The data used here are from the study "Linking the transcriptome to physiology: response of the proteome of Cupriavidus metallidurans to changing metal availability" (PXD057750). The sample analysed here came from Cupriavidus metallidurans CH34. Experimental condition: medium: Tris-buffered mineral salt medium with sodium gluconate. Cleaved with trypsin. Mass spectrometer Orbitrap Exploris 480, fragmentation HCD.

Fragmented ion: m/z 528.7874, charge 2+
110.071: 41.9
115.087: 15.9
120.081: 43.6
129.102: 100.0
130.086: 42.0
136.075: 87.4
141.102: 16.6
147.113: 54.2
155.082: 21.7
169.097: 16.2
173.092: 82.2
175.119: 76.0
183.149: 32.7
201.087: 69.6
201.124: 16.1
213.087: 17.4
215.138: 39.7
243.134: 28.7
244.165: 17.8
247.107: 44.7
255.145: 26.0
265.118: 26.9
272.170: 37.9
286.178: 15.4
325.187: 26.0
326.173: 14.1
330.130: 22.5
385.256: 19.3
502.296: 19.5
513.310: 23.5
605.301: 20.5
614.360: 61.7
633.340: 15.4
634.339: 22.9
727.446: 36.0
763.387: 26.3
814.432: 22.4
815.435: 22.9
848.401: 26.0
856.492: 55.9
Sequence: AEELTQIPR (confident, 99%)
Modified residues: none; Theoretical neutral mass: 1055.5611 Da; Intensity explained: 36%; Bonds covered: 7 of 8; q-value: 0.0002; Measured neutral mass: 1055.560 Da
Peak annotations:
* 173.092 = a2+
* 175.119 = y1+
* 201.087 = b2+
* 614.360 = y5+
* 856.492 = y7+
* 272.170 = y2+
* 727.446 = y6+
* 255.145 = y2-NH3+
* 513.310 = y4+
* 330.130 = b3+
* 385.256 = y3+